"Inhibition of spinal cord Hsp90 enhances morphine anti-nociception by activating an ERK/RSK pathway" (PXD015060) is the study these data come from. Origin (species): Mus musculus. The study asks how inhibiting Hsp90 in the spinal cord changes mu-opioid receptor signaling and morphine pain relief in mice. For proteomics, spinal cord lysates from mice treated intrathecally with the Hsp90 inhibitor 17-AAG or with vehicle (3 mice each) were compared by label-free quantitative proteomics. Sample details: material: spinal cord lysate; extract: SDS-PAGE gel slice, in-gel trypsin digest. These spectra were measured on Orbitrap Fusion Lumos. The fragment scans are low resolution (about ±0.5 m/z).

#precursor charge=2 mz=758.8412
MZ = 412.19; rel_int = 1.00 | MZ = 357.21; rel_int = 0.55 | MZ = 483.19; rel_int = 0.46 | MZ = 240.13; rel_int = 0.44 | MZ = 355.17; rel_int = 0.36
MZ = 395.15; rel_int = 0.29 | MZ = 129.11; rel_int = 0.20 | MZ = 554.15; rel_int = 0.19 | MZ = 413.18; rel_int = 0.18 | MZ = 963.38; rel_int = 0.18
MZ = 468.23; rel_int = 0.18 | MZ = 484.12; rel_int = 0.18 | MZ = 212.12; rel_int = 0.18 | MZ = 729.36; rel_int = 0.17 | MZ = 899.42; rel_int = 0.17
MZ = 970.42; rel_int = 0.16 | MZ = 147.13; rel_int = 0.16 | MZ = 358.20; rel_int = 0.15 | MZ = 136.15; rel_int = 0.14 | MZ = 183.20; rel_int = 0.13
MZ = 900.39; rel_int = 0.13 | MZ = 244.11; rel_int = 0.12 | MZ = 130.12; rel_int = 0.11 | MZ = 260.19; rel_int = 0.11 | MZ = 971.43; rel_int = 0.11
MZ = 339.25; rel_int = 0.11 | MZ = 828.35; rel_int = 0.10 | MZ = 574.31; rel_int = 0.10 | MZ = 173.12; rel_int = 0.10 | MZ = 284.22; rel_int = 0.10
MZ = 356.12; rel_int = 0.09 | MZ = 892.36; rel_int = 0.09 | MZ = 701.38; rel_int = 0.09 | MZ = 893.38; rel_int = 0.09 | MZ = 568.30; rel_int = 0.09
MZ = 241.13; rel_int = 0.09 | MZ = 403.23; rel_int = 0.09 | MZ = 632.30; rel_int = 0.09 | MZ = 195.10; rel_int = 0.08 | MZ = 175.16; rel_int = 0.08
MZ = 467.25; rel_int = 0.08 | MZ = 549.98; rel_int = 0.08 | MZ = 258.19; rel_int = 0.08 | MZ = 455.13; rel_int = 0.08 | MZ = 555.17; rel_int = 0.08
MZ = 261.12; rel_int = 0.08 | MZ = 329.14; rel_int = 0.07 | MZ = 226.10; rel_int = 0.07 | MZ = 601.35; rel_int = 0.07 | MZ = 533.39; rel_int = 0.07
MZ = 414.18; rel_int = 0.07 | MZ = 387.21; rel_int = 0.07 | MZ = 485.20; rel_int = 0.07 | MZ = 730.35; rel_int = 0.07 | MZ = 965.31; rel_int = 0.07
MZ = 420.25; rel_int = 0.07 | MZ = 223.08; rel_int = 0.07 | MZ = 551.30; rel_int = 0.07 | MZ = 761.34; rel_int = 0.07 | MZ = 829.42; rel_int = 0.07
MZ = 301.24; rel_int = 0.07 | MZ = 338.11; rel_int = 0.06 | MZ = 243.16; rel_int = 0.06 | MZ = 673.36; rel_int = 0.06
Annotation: 147.13 -> y1 +K, 260.19 -> y2 +L, 357.21 -> y3 +P, 632.30 -> y5 +M[Oxidation]Q, 761.34 -> y6 +E, 892.36 -> y7 +M, 963.38 -> y8 +A, 240.13 -> b2 +[Gln->pyro-Glu]-QQ, 355.17 -> b3 +D, 412.19 -> b4 +G, 483.19 -> b5 +A, 554.15 -> b6 +A, 129.11 -> y1-18, 243.16 -> y2-17, 339.25 -> y3-18, 467.25 -> y4-18, 223.08 -> b2-17, 338.11 -> b3-17, 395.15 -> b4-17, 212.12 -> a2, 455.13 -> a5, 356.12 -> b3 isotope, 358.20 -> y3 isotope, 413.18 -> b4 isotope, 484.12 -> b5 isotope, 555.17 -> b6 isotope
Candidate sequences:
1. [Gln->pyro-Glu]-QQDGAAAMEM[Oxidation]QPLK: 95%
Modifications: cyclisation to pyroglutamate on the N-terminus and oxidation on M10; Chemical formula: C62H101N17O23S2; Calculated monoisotopic mass: 1515.6698 Da; Error: -1.3 ppm; Protein match: Plasma membrane calcium-transporting ATPase 2 (Atp2b2, Q9R0K7); Position in protein: 305-318; Taxon: Mus musculus; Precursor neutral mass: 1515.668 Da